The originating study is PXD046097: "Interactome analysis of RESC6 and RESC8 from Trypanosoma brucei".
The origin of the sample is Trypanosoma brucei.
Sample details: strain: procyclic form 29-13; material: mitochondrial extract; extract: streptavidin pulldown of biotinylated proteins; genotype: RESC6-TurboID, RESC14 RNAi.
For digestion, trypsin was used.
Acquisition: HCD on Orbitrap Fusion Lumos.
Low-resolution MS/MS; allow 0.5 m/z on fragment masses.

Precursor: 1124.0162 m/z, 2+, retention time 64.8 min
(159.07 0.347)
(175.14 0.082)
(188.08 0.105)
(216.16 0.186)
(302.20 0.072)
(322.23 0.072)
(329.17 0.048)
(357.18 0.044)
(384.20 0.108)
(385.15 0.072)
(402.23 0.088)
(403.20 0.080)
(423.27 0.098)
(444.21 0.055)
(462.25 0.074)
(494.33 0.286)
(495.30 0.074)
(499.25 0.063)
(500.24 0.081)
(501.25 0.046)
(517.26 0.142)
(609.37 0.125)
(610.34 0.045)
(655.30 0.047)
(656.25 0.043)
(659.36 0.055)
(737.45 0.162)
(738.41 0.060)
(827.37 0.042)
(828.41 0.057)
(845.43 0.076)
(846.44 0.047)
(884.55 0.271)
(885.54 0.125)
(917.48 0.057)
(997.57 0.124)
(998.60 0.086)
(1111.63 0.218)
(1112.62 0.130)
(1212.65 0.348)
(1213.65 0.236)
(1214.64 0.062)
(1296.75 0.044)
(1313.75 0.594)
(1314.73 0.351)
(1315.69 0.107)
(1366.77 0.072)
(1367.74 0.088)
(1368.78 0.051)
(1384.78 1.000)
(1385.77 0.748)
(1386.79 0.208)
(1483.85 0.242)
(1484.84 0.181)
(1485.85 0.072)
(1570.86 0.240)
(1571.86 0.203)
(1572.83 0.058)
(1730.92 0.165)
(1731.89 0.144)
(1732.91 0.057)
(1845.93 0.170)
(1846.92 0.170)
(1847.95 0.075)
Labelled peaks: y1+ +R = 175.14; y2+ +F = 322.23; y3+ +T = 423.27; y4+ +A = 494.33; y5+ +D = 609.37; y6+ +Q = 737.45; y7+ +F = 884.55; y8+ +L = 997.57; y9+ +N = 1111.63; y10+ +T = 1212.65; y11+ +T = 1313.75; y12+ +A = 1384.78; y13+ +V = 1483.85; y14+ +S = 1570.86; y15+ +C[Carbamidomethyl] = 1730.92; y16+ +D = 1845.93; b2+ +NT = 216.16; b3+ +W = 402.23; b4+ +D = 517.26; y11-NH3+ = 1296.75; y12-H2O+ = 1366.77; y12-NH3+ = 1367.74; b3-H2O+ = 384.20; b4-H2O+ = 499.25; b4-NH3+ = 500.24; b5-H2O+ = 659.36; b7-H2O+ = 845.43; b8-NH3+ = 917.48; a2+ = 188.08; imm. W = 159.07; y4+ isotope = 495.30; y5+ isotope = 610.34; y6+ isotope = 738.41; y7+ isotope = 885.54; y8+ isotope = 998.60; y9+ isotope = 1112.62; y10+ isotope = 1213.65; y11+ isotope = 1314.73; y12-NH3+ isotope = 1368.78; y12+ isotope = 1385.77; y13+ isotope = 1484.84; y14+ isotope = 1571.86; y15+ isotope = 1731.89; y16+ isotope = 1846.92
Putative peptide: NTWDC[Carbamidomethyl]SVATTNLFQDATFR
Confidence: near certain
Chemical formula: C97H143N27O33S; Theoretical neutral mass: 2246.0062 Da; Precursor error: +5.2 ppm; Intensity explained: 86%; Backbone bonds with an ion: 17 of 18; Protein: Uncharacterized protein (Tb11.01.3490, Q383B8); Location: 105-123; Neutral mass: 2246.018 Da; Stretches of unproven order: N1-T2